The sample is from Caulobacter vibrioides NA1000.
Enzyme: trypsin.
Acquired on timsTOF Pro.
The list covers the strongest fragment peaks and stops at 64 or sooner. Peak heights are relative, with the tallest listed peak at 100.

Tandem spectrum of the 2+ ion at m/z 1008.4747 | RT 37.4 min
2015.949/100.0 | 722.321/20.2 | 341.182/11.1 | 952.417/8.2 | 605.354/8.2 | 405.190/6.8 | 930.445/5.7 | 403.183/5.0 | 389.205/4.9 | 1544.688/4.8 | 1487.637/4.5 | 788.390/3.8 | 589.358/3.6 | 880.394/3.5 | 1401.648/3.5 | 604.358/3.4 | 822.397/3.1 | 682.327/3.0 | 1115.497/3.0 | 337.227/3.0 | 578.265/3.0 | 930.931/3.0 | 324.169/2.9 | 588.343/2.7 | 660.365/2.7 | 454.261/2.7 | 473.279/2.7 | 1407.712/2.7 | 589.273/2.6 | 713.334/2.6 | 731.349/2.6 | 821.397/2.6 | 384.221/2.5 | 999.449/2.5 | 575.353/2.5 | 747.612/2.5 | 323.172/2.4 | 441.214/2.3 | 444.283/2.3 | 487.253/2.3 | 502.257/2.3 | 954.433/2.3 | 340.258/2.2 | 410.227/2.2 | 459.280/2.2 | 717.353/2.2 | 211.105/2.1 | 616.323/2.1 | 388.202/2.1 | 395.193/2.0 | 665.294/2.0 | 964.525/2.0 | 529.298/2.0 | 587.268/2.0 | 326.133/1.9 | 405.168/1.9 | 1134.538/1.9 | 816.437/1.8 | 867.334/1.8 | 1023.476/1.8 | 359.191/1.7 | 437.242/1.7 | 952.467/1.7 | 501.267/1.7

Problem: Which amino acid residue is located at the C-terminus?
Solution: That is aspartate (D).

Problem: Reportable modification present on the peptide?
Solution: No reportable modification.

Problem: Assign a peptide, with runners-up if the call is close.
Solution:
1. GVTTIGSDGLYMVGSHVAHD	0.99

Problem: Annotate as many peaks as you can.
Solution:
324.17	internal-SHV
341.18	b4-H2O
359.19	b4
441.21	y4
454.26	b5-H2O
529.30	b6
578.27	y5
616.32	b7
665.29	y6
713.33	b8-H2O
722.32	y7
731.35	b8
788.39	b9
821.40	y8
930.45	y18^2
952.42	y9
1115.50	y10
1487.64	y14
1544.69	y15
2015.95	precursor

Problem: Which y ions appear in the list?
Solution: y4, y5, y6, y7, y8, y9, y10, y14, y15 and y18.

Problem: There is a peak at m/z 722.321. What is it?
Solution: At m/z 722.321: y7, corresponding to the last 7 residues (GSHVAHD), charge 1+.

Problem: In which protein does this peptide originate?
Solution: Acyl-[acyl-carrier-protein]--UDP-N-acetylglucosamine O-acyltransferase (lpxA, B8GWR1), residues 102 to 121.